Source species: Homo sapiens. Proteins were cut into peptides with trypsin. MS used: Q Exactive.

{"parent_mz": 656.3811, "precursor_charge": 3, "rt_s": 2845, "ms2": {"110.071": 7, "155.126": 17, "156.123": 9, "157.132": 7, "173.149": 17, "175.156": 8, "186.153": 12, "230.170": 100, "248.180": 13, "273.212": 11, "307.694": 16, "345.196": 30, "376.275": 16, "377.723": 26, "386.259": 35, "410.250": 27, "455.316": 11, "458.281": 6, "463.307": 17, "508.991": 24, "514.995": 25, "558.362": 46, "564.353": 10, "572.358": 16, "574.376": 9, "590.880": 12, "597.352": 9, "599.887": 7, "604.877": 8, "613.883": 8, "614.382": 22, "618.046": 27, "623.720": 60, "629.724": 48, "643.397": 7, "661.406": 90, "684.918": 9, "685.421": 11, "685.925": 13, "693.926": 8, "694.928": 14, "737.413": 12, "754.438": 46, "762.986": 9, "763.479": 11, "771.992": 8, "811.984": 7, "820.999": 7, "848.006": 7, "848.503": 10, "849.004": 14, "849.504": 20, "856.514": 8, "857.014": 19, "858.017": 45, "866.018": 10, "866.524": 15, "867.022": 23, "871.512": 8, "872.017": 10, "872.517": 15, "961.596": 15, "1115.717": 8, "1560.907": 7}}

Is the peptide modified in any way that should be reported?
Yes, the following: a TMT 6/10/11-plex tag on the N-terminus, phosphorylation on S5, a TMT 6/10/11-plex tag on K7 and a TMT 6/10/11-plex tag on K11.

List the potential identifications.
(tmt)-DLRAS(ph)PK(tmt)PTSK(tmt)
Chance of being right: 99%

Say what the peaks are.
whole tag 230.170
y4 661.406
p-H3PO4^3 623.720
b5-H3PO4 754.438
y6^2 558.362
b1 345.196
b5-H3PO4^2 377.723
b3 614.382
y2 463.307
y1 376.275
b3^2 307.694
b4 685.421
y3 564.353
y10-H3PO4^2 762.986
b3-NH3 597.352
y6 1115.717
b7-H3PO4^2 604.877
y4-H2O 643.397
b2 458.281

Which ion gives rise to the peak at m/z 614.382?
mz=614.382; ion=b3; description=the first 3 residues (DLR), charge 1+

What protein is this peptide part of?
Signal-induced proliferation-associated 1-like protein 1 (SIPA1L1, O43166), residues 1524 to 1534.

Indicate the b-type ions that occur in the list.
b1, b2, b3 and b4.

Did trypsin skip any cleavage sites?
The enzyme failed to cut after R3, giving a count of 1.